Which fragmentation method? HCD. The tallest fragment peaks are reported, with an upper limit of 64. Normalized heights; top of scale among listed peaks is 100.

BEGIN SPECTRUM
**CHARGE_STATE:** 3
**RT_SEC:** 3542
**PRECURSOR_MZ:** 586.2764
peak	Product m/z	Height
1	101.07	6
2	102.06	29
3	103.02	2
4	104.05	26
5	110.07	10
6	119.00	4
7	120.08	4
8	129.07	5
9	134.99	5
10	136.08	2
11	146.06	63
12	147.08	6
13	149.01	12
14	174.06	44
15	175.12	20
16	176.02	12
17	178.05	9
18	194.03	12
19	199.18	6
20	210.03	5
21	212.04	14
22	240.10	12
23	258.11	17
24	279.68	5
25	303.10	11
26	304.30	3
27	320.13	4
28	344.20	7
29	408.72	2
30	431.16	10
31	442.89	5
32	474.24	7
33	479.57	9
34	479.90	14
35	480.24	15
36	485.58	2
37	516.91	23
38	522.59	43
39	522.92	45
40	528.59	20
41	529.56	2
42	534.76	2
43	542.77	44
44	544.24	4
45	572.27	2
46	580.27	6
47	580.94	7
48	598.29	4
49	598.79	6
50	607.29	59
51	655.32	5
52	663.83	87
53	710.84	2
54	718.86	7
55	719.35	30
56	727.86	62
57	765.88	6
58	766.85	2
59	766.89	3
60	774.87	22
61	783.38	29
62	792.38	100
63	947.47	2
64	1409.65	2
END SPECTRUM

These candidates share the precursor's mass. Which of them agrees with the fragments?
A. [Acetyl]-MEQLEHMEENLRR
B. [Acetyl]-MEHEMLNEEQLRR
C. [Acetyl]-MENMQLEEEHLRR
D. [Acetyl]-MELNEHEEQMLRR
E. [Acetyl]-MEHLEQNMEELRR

Best fit: A

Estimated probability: 0.99
Interpreted peaks: y1 = 175.12 | y4 2+ = 279.68 | y5 2+ = 344.20 | y6 2+ = 408.72 | y7 = 947.47 | y7 2+ = 474.24 | y8 2+ = 542.77 | y9 2+ = 607.29 | y10 2+ = 663.83 | y10 3+ = 442.89 | y11 2+ = 727.86 | y11 3+ = 485.58 | y12 2+ = 792.38 | y12 3+ = 528.59 | b1 = 174.06 | b2 = 303.10 | b3 = 431.16 | b4 = 544.24 | y9-H2O 2+ = 598.29 | y10-NH3 2+ = 655.32 | y11-H2O 2+ = 718.86 | y11-NH3 2+ = 719.35 | y12-H2O 2+ = 783.38 | a1 = 146.06 | prec-H2O 3+ = 580.27 | int(EQ-H2O) = 240.10 | int(EQ) = 258.11 | imm(Q) = 101.07 | imm(E) = 102.06 | imm(M) = 104.05 | imm(H) = 110.07 | y9-H2O 2+ isotope = 598.79